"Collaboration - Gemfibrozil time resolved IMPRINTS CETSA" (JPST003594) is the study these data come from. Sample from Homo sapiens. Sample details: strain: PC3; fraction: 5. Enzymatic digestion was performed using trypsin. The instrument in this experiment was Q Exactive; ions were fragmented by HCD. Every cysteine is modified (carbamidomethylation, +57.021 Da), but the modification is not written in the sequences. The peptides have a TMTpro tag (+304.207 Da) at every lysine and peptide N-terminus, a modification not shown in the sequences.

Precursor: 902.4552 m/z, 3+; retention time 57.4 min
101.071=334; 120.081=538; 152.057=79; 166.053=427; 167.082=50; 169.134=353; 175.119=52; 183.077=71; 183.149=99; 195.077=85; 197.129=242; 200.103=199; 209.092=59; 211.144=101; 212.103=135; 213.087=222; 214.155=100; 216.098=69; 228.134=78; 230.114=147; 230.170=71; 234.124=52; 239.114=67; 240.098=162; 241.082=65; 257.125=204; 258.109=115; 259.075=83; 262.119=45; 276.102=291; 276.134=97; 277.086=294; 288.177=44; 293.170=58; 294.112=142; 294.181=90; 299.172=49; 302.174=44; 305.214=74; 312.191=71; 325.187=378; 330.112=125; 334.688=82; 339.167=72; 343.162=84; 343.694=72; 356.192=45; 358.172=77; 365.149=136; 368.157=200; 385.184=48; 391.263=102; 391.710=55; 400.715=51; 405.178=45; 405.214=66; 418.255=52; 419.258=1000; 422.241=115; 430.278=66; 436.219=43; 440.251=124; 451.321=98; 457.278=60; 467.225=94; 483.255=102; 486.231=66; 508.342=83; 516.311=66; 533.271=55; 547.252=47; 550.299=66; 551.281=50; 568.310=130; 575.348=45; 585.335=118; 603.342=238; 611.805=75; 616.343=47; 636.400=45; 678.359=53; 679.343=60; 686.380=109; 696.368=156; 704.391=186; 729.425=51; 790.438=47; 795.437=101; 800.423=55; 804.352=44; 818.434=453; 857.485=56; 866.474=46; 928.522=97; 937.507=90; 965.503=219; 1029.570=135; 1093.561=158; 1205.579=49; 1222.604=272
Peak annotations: y1 +M(+15.99) 166.053, y2 +Q 294.112, y3 +A 365.149, b1 +N 419.258, b2 +P 516.311, b3 +S 603.342, b4 +T 704.391, b5 +N 818.434, b6 +F 965.503, b7 +Q 1093.561, b8 +E 1222.604, y2-CH4SO 230.114, y2-H2O 276.102, y2-NH3 277.086, b3-H2O 585.335, b4-H2O 686.380, b5-H2O 800.423, b8-NH3 1205.579, a1 391.263, a3 575.348, a5 790.438, a6 937.507, internal-PLT-H2O 294.181, internal-QVA 299.172, internal-PLT 312.191, internal-PVQ 325.187, internal-QQV 356.192, internal-TQQ 358.172, internal-QQQ 385.184, internal-FQE 405.178, internal-PVQP 422.241, internal-QPLT 440.251, internal-TQQQ 486.231, internal-PSTNF 547.252, internal-PLTQQ 568.310, internal-PLTQQQ 696.368, Imm-Q 101.071, Imm-F 120.081, whole tag 305.214
Proposed sequence: NPSTNFQEPVQPLTQQQVAQM(+15.99), probability 99%
Modified residues: oxidation on M21; Molecular formula: C110[13C]7H186N30[15N]2O39S; Intensity explained: 56%; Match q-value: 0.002; From protein: Spermidine synthase (SRM, P19623); Location: 254-274; Taxon: Homo sapiens; Specificity: one end was not made by the enzyme